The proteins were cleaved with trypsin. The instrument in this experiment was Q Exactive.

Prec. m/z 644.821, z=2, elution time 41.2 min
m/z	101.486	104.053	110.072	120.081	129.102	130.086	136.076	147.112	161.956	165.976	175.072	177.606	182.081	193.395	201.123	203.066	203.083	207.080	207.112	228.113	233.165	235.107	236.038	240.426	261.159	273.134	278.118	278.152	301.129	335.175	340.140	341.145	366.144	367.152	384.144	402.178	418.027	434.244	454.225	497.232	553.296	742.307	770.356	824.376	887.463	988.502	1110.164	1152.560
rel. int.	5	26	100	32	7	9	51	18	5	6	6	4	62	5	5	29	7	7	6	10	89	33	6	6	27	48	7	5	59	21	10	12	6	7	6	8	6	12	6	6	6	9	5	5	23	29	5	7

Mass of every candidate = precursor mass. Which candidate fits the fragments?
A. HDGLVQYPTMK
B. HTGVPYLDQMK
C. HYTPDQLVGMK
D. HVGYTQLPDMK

The answer is C, HYTPDQLVGMK. The b and y ions that match come to 2 for A, 2 for B, 9 for C and 2 for D.

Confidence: 99%
Fragment assignments: imm(M) = 104.053; imm(H) = 110.072; y1-H2O = 129.102; y1-NH3 = 130.086; imm(Y) = 136.076; y1 = 147.112; a2 = 273.134; y2 = 278.152; b2 = 301.129; y3 = 335.175; int. PDQ = 341.145; b3 = 402.178; y4 = 434.244; int. PDQL = 454.225; int. PDQLV = 553.296; b6 = 742.307; y8 = 887.463; y9 = 988.502